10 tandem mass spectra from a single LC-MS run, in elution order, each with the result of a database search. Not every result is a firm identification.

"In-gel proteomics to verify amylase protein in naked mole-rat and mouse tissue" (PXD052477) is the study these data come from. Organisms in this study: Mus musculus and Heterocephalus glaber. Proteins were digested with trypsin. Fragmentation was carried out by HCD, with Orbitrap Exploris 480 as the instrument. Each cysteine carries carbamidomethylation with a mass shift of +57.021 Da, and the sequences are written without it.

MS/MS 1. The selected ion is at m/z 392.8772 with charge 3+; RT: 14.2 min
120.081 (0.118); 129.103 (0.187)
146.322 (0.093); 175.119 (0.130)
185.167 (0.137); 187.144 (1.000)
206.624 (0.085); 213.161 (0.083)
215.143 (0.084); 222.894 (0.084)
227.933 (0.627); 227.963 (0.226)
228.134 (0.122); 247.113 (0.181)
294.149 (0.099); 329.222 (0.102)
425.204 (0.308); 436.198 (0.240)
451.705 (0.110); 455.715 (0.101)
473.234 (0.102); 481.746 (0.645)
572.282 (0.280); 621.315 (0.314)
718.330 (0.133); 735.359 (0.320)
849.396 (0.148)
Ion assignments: y1 (175.119), a2 (187.144), LN internal (228.134), y7^2 (425.204), y3 (436.198), y8-NH3^2 (473.234), y8^2 (481.746), y5 (621.315), y6-NH3 (718.330), y6 (735.359), y7 (849.396)
Shortlist:
- TILNNGKTCR (99%)

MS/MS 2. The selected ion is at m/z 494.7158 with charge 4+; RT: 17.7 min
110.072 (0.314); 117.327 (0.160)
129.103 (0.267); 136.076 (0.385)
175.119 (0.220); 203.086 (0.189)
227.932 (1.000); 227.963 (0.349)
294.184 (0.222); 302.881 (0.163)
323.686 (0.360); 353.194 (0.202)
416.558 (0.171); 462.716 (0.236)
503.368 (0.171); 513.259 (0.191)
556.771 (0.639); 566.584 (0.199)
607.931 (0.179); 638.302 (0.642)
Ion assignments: imm(H) (110.072), imm(Y) (136.076), y1 (175.119), y5^2 (323.686), y8^2 (513.259), y9^2 (556.771), y10^2 (638.302)
Shortlist:
- M[+15.9949]MNGNHYSYSESRVER (55%)
- MM[+15.9949]NGNHYSYSESRVER (35%)
The doubt is over which residue is modified.

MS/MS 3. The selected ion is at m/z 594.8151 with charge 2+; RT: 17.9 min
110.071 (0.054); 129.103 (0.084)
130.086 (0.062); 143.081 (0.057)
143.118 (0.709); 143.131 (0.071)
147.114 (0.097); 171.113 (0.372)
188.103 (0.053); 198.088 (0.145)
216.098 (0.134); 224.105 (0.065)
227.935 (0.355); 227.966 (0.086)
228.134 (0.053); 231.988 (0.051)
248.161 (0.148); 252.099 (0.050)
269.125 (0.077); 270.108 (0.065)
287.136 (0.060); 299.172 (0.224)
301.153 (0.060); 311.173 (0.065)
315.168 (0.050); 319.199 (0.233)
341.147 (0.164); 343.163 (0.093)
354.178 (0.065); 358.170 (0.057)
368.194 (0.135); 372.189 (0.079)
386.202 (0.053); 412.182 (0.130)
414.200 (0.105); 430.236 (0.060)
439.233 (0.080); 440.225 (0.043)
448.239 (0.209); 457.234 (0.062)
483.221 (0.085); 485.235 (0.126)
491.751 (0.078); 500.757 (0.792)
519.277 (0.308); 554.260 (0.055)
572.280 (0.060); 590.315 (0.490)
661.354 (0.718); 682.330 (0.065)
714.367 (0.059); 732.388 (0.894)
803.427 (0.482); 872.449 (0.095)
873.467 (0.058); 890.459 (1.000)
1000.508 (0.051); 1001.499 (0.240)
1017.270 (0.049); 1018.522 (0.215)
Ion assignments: y1-H2O (129.103), y1-NH3 (130.086), AA internal (143.081), a2 (143.118), y1 (147.114), b2 (171.113), QS-CO internal (188.103), QS-H2O internal (198.088), QS internal (216.098), VQ internal (228.134), y2 (248.161), QSA-H2O internal (269.125), QSA internal (287.136), b3 (299.172), SAAA internal (301.153), VQS internal (315.168), y3 (319.199), AAAE internal (343.163), QSAA internal (358.170), b4-H2O (368.194), b4 (386.202), y4-H2O (430.236), b5-H2O (439.233), y4 (448.239), y11-H2O^2 (500.757), y5 (519.277), y6 (590.315), y7 (661.354), y8 (732.388), y9 (803.427), y10-H2O (872.449), y10 (890.459), y11-H2O (1000.508), y11-NH3 (1001.499), y11 (1018.522)
Shortlist:
- AVQSAAAAAEATK (99%)

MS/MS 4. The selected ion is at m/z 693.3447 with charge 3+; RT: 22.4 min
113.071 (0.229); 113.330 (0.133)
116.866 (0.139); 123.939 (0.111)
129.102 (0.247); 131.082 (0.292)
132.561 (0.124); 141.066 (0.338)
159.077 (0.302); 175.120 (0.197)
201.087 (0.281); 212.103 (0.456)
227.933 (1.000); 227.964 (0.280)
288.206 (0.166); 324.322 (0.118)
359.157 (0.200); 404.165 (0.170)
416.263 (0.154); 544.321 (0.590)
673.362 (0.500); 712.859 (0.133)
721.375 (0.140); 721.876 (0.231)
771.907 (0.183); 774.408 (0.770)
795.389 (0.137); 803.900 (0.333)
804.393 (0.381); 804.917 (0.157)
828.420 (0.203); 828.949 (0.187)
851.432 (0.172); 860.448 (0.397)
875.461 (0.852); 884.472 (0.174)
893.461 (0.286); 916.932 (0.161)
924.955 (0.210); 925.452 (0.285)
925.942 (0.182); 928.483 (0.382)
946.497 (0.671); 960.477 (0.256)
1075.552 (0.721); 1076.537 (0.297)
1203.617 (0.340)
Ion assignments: a2 (131.082), b2-H2O (141.066), b2 (159.077), y1 (175.120), AE internal (201.087), b3-H2O (212.103), y2 (288.206), b4 (359.157), y3 (416.263), y4 (544.321), y5 (673.362), y12-H2O^2 (721.375), y12-NH3^2 (721.876), y6 (774.408), y13-NH3^2 (795.389), y13^2 (803.900), y14-H2O^2 (851.432), y14^2 (860.448), y7 (875.461), y15^2 (924.955), y15^2 iso1 (925.452), y8-H2O (928.483), y8 (946.497), y16^2 (960.477), y9 (1075.552), y10 (1203.617)
Shortlist:
- GTAELM[+15.9949]QQKEATTEQQLR (99%)

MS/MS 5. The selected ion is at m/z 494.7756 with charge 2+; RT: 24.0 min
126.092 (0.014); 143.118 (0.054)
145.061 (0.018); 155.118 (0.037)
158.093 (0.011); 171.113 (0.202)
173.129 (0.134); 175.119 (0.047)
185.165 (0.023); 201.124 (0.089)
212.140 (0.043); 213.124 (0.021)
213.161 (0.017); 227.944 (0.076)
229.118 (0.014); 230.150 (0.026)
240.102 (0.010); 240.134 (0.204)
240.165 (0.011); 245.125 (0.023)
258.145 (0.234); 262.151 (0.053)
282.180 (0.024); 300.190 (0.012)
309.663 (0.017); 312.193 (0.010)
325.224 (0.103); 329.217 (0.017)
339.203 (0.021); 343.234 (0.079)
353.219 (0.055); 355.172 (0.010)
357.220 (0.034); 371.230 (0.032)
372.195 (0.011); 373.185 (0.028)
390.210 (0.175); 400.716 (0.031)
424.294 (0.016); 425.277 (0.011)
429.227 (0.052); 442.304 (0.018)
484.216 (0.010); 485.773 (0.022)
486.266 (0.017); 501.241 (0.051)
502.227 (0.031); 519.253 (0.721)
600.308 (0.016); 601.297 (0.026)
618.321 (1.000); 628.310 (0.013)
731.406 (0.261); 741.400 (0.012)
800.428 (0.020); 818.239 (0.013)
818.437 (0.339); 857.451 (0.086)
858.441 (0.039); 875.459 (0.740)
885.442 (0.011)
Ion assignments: a2 (143.118), GS internal (145.061), y1-NH3 (158.093), b2 (171.113), SL-CO internal (173.129), y1 (175.119), LV-CO internal (185.165), SL internal (201.124), LV internal (213.161), VE internal (229.118), a3 (230.150), b3-H2O (240.134), y2-NH3 (245.125), b3 (258.145), y2 (262.151), SLV-H2O internal (282.180), SLV internal (300.190), y5^2 (309.663), a4 (343.234), b4-H2O (353.219), b4 (371.230), y3-H2O (372.195), y3-NH3 (373.185), y3 (390.210), y7-H2O^2 (400.716), y8-H2O^2 (429.227), prec-H2O^2 (485.773), prec-NH3^2 (486.266), y4-H2O (501.241), y4-NH3 (502.227), y4 (519.253), y5-H2O (600.308), y5-NH3 (601.297), y5 (618.321), y6 (731.406), y7-H2O (800.428), y7 (818.437), y8-H2O (857.451), y8 (875.459)
Shortlist:
- LGSLVEQSR (99%)

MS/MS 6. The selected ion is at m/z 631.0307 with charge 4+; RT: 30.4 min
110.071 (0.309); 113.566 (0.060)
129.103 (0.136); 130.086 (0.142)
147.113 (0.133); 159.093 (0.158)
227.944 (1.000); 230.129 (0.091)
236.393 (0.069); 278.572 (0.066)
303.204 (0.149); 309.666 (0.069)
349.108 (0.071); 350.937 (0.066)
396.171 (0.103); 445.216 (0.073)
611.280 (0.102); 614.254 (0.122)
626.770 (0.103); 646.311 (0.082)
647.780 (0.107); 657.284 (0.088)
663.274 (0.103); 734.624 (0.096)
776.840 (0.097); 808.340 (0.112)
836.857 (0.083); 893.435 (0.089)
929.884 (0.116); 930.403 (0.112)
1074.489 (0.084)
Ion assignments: imm(H) (110.071), y1-H2O (129.103), y1-NH3 (130.086), y1 (147.113), imm(W) (159.093), y3 (303.204), b3-NH3 (396.171), b7-NH3^2 (445.216), prec-NH3^4 (626.770), b5-NH3 (646.311), y15^2 (808.340), y16^2 (836.857), y17^2 (929.884), y10 (1074.489)
Shortlist:
- QFHLHWGSSDDHGSEHM[+15.9949]VDGVK (90%)

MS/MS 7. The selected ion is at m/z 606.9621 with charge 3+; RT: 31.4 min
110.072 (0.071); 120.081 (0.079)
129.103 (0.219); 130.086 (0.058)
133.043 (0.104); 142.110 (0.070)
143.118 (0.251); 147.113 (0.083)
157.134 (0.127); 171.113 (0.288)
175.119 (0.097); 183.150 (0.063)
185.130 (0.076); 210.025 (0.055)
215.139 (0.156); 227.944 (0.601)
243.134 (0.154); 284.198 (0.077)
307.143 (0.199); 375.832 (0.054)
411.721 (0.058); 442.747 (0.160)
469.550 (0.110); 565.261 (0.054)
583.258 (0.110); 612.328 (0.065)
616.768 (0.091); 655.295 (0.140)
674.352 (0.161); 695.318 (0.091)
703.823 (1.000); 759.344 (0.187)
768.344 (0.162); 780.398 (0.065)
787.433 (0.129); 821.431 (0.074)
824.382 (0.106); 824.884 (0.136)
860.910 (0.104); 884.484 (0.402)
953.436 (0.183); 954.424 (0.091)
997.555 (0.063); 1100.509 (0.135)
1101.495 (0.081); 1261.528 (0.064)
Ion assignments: imm(F) (120.081), y1-H2O (129.103), y1-NH3 (130.086), imm(C(cam)) (133.043), a2 (143.118), y1 (147.113), AI-CO internal (157.134), b2 (171.113), AI internal (185.130), IE-CO internal (215.139), IE internal (243.134), b3 (284.198), y2 (307.143), y4 (583.258), y11^2 (655.295), y12^2 (703.823), y13-H2O^2 (759.344), y13^2 (768.344), y14^2 (824.884)
Shortlist:
- VAIEPGAPRETDEFCK (90%)

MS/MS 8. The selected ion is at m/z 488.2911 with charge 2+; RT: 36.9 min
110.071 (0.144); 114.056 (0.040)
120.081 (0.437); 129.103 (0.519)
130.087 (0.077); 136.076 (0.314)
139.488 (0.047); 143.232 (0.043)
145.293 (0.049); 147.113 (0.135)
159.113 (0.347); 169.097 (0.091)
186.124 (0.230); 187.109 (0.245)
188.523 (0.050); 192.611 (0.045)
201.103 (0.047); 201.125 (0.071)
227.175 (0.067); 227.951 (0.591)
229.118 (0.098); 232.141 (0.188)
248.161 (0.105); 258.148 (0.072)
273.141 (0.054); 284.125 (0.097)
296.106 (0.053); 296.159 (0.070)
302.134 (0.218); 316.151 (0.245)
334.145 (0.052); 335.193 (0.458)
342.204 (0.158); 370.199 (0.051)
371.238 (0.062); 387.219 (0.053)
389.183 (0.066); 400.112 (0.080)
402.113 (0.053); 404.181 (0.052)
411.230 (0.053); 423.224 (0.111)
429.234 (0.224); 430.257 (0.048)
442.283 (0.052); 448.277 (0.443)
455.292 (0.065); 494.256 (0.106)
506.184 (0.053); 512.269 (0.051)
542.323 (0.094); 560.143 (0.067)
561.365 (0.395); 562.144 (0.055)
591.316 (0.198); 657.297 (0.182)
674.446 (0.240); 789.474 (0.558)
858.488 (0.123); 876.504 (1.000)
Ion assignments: y1-H2O (129.103), y1-NH3 (130.087), y1 (147.113), a2 (159.113), b2-H2O (169.097), b2 (187.109), LS internal (201.125), LL internal (227.175), DL internal (229.118), y2 (248.161), b3-H2O (284.125), b3 (302.134), SDL internal (316.151), y3 (335.193), DLL internal (342.204), SDLL internal (429.234), y4 (448.277), y5 (561.365), y6 (674.446), y7 (789.474), y8-H2O (858.488), y8 (876.504)
Shortlist:
- VSDLLLSTK (99%)

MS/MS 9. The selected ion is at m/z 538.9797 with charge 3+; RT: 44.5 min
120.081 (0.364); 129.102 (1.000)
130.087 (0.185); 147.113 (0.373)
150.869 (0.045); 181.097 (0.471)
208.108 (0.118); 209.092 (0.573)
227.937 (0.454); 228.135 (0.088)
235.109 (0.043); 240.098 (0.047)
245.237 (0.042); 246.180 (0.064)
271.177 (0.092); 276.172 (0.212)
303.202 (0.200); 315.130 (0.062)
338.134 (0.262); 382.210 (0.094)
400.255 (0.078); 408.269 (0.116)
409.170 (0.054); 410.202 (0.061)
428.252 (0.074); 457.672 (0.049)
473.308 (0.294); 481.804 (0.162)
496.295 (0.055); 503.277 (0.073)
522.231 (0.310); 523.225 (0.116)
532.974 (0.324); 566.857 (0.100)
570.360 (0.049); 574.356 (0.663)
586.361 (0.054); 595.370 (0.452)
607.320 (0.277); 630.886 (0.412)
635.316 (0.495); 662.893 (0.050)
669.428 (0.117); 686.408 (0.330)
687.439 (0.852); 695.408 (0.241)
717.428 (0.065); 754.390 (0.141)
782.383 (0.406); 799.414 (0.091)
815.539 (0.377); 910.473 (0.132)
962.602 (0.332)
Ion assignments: imm(F) (120.081), y1-H2O (129.102), y1-NH3 (130.087), y1 (147.113), b2-H2O (208.108), b2-NH3 (209.092), GGI internal (228.135), y2 (246.180), FK internal (276.172), y3 (303.202), EAGG internal (315.130), b3-NH3 (338.134), KITG internal (400.255), y8^2 (408.269), b4-NH3 (409.170), y5 (473.308), y9^2 (481.804), y15^3 (496.295), b6-H2O (522.231), prec-H2O^3 (532.974), y11^2 (566.857), y6 (574.356), y12-H2O^2 (586.361), y12^2 (595.370), y13^2 (630.886), b7-H2O (635.316), y7-H2O (669.428), y14-H2O^2 (686.408), y7 (687.439), y14^2 (695.408), b8-H2O (782.383), y8 (815.539), b9-H2O (910.473), y9 (962.602)
Shortlist:
- QPEAGGIFKITGLGVK (99%)

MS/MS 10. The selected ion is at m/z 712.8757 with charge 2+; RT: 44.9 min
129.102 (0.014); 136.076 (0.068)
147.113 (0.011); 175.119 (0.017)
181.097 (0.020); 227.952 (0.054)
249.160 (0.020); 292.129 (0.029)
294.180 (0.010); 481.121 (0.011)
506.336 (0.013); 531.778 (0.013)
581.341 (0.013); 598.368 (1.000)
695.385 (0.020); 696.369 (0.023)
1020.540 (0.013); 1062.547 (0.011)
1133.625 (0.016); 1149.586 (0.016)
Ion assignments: y1-H2O (129.102), imm(Y) (136.076), y1 (147.113), b2 (292.129), y2 (294.180), y4 (506.336), y9 (1020.540), y10 (1133.625)
Shortlist:
- YQLDQDGVVLFK (90%)